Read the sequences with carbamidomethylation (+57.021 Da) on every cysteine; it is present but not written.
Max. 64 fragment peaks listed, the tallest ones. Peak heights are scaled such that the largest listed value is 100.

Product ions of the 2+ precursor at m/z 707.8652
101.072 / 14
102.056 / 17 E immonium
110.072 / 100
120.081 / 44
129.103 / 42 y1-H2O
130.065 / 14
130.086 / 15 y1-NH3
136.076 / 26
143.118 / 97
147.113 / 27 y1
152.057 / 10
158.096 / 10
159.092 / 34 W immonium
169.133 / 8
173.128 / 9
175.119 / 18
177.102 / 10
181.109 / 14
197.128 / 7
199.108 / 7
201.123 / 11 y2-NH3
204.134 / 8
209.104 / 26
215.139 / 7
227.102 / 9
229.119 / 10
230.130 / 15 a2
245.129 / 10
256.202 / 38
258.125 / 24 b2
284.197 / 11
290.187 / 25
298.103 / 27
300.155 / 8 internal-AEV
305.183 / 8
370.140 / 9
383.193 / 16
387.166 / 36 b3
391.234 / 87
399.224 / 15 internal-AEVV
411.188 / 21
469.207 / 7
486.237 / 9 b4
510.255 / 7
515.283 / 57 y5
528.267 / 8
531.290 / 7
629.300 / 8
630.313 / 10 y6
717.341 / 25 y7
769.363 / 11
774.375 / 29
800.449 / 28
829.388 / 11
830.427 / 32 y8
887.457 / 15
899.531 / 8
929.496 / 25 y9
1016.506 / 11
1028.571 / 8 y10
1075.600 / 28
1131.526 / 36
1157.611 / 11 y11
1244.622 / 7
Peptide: WAEVVLSDPEAAK [99%]
Chemical formula: C64H99N15O21; Mass error: +1.3 ppm; Matched intensity: 31%; Bonds covered: 8 of 12; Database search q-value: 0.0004; From protein: Lysosomal acid glucosylceramidase (Gba1, P17439); Position in protein: 309-321; Observed mass: 1413.716 Da; Order taken from the database: W1-A2, P9-A12

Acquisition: The biological source of the sample is Mus musculus. Recorded for this sample: strain: NOD; material: pancreatic islets. Cleavage enzyme: trypsin. Instrument | timsTOF. Fragments with a clear isotope pattern were recalculated as singly charged ions.